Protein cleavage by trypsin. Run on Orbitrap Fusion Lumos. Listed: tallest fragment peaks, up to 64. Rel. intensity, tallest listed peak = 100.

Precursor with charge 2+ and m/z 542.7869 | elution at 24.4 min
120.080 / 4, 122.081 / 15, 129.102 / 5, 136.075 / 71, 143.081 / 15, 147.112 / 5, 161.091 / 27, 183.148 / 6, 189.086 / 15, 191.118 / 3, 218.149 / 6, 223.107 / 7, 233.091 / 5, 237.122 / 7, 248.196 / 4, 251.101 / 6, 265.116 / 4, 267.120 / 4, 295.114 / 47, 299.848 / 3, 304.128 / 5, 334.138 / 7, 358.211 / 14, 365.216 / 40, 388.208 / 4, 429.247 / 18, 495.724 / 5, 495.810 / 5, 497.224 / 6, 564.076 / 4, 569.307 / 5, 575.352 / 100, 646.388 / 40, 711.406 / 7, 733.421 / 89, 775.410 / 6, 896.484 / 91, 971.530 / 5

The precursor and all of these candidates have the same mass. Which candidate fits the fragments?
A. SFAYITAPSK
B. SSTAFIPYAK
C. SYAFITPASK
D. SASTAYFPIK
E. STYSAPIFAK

E (STYSAPIFAK). A count of matched b and y ions gives 1 for A, 2 for B, 2 for C, 1 for D and 8 for E.

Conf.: 0.99
Fragment ions:
mz,ion
120.08,imm. F
129.10,y1-H2O
136.08,imm. Y
147.11,y1
161.09,a2
189.09,b2
218.15,y2
223.11,int. YS-CO
233.09,int. YS-H2O
237.12,int. TY-CO
251.10,int. YS
265.12,int. TY
334.14,b3-H2O
358.21,y7-H2O^2+
365.22,y3
429.25,int. APIF
575.35,y5
646.39,y6
733.42,y7
896.48,y8